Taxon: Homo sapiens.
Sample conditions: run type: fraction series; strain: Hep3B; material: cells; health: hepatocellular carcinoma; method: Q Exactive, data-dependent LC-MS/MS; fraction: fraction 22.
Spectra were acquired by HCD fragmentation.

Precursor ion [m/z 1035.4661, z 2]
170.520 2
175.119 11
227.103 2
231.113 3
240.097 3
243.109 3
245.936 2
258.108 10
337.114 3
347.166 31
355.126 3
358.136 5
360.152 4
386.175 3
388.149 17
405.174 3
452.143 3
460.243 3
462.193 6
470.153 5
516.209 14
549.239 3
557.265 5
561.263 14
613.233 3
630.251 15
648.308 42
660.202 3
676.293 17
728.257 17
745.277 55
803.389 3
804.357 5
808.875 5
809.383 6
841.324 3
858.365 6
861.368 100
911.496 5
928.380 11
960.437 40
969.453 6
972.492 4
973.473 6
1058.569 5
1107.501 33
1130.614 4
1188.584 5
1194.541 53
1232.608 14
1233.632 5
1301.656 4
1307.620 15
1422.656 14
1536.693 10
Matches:
  QFEQNDLSFVGQDVDGDR picked at isotope +1 - 90%
Elemental formula: C87H129N25O34 | Theoretical neutral mass: 2067.9134 Da | Bonds covered: 14 of 17 | Source protein: CTP synthase 2 (CTPS2, Q9NRF8) | Location: 491-508 | Protein's organism: Homo sapiens | Observed mass: 2068.918 Da (M+1 peak) | Order taken from the database: Q1-E3, G16-D17
Explained peaks: y1 (175.119), y3 (347.166), y4 (462.193), y5 (561.263), y6 (676.293), y7 (804.357), y8 (861.368), y9 (960.437), y10 (1107.501), y11 (1194.541), y12 (1307.620), y13 (1422.656), y14 (1536.693), b3 (405.174), b3-NH3 (388.149), b4-NH3 (516.209), b5-NH3 (630.251), b6-NH3 (745.277), b7-NH3 (858.365), int EQ-H2O (240.097), int QN (243.109), int EQ (258.108), int QND (358.136)